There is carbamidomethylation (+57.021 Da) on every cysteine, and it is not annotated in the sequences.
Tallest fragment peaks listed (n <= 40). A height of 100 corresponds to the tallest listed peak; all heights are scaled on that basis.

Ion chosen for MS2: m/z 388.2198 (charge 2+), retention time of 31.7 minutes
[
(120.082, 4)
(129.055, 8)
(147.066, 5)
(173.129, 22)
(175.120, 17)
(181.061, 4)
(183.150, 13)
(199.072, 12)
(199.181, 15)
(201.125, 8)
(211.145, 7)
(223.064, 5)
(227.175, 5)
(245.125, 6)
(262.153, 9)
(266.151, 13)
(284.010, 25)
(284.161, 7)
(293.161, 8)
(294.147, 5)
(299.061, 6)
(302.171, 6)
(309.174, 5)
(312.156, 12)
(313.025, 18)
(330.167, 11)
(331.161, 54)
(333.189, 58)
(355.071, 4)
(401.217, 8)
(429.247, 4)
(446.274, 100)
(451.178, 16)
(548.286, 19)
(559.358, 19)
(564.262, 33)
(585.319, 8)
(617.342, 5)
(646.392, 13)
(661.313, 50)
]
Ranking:
* [Acetyl]-SSLLASR | high, 99%
Modified residues: acetylation on the N-terminus
Intensity explained: 49%
Backbone bonds with an ion: 6 of 6
Measured neutral mass: 774.425 Da
Peak assignments: 446.274 is y4; 333.189 is y3; 173.129 is SL-CO internal; 559.358 is y5; 175.120 is y1; 199.181 is LL-CO internal; 646.392 is y6; 199.072 is b2-H2O; 312.156 is b3-H2O; 330.167 is b3; 262.153 is y2; 201.125 is SL internal; 245.125 is y2-NH3; 302.171 is a3; 227.175 is LL internal; 429.247 is y4-NH3

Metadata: Material from Homo sapiens was analysed. The protease here was trypsin. Dissociation method: HCD.